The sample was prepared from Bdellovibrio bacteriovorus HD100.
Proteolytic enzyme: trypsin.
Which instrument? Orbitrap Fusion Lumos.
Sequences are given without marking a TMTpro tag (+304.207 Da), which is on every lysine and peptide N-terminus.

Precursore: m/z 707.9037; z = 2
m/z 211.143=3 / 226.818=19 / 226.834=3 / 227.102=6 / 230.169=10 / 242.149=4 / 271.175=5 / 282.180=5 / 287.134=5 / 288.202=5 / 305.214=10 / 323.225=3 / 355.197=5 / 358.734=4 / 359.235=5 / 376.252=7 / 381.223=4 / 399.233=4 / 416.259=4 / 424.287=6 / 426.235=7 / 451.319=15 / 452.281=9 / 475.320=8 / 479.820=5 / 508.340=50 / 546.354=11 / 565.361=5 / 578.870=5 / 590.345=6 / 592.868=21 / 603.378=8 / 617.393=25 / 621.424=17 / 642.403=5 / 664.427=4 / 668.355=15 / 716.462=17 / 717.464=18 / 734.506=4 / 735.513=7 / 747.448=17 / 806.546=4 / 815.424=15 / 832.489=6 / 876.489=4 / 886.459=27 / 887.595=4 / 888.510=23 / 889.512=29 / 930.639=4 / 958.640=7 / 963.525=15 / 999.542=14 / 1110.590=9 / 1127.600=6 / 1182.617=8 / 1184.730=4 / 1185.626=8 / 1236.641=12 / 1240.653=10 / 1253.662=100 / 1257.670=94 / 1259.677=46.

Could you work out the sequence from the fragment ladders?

For the precursor at m/z 707.9037 in charge state 2+, the neutral mass is 1413.793 Da.

In the y series, reading runs from the C-terminus and begins at water plus a proton (19.018):
y2 288.202: +269.184 = possibly L/I + R
y3 416.259: +128.057 = Q
y ion 747.448: +331.189 = a gap that this step does not resolve
y ion 876.489: +129.041 = E
y ion 963.525: +87.036 = S
Interval from the last y ion to the full peptide (MH+): 451.28 = F with the terminal +304.21

The b series goes from the N-terminus, and its starting value is a proton (1.007):
b1 452.281: +451.274 = F with the terminal +304.21
b3 668.355: +216.074 = possibly C + L/I, or D + T, or E + S
b4 815.424: +147.069 = F
b5 886.459: +71.035 = A
b6 999.542: +113.083 = L/I
b7 1127.600: +128.058 = Q
Delta mass, final b ion to full peptide (MH+ minus water): 269.19 = possibly L/I + R

That gives FSEFALQ[269.184 Da]; these steps do not settle the rest. Read L as L or I.

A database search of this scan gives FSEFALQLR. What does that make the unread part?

269.184 = LR (calculated 269.185)
Peptide mass: 1413.794 Da (calculated).

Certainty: very strong, 99%
What each peak is: 271.175 [y2-17]; 288.202 [y2]; 305.214 [whole tag]; 399.233 [y3-17]; 416.259 [y3]; 424.287 [a1]; 452.281 [b1]; 668.355 [b3]; 747.448 [y6]; 815.424 [b4]; 876.489 [y7]; 886.459 [b5]; 963.525 [y8]; 999.542 [b6]; 1127.600 [b7]